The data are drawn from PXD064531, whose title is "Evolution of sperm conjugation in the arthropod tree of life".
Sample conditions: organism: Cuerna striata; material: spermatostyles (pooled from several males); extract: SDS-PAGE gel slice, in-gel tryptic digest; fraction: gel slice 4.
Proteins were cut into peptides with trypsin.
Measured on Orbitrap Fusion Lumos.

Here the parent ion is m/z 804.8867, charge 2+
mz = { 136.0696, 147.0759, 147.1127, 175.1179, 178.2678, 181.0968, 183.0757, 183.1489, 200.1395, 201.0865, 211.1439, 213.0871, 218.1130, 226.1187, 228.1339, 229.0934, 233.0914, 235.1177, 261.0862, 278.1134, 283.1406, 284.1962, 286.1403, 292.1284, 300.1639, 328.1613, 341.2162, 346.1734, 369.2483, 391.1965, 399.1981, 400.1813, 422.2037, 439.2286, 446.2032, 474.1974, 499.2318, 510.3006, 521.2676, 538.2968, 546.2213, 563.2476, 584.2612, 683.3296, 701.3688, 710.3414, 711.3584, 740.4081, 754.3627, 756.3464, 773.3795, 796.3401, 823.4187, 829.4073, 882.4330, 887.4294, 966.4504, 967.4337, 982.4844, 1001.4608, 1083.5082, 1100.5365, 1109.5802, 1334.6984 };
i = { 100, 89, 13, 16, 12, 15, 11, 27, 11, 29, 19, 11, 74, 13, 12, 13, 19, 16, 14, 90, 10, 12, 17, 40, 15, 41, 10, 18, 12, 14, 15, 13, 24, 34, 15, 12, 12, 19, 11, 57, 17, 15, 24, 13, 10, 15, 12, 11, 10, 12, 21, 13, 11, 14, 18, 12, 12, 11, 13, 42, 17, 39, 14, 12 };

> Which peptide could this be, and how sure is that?
YNLGDPIGGNVYQAQ
Match confidence: 99%

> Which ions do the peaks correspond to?
y1 147.0759, y2-17 201.0865, y2 218.1130, internal-IGG 228.1339, internal-GGN 229.0934, b2-17 261.0862, b2 278.1134, internal-LGD 286.1403, y3-18 328.1613, y3 346.1734, b3 391.1965, internal-NLGD 400.1813, internal-PIGGN 439.2286, internal-PIGGNV 538.2968, b5-17 546.2213, b5 563.2476, b7-17 756.3464, b7 773.3795, b9 887.4294, b10 1001.4608, b11-17 1083.5082, b11 1100.5365

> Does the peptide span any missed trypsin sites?
Missed sites: 0.

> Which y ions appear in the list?
y1, y2 and y3.

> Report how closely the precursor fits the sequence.
The error is +0.5 ppm, given a calculated m/z of 804.8863.

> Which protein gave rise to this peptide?
Phosphatidylethanolamine-binding protein (g.11373, A0A1B6FZA6, Cuerna arida), residues 193 to 207 (other genes whose proteins hold it: 1).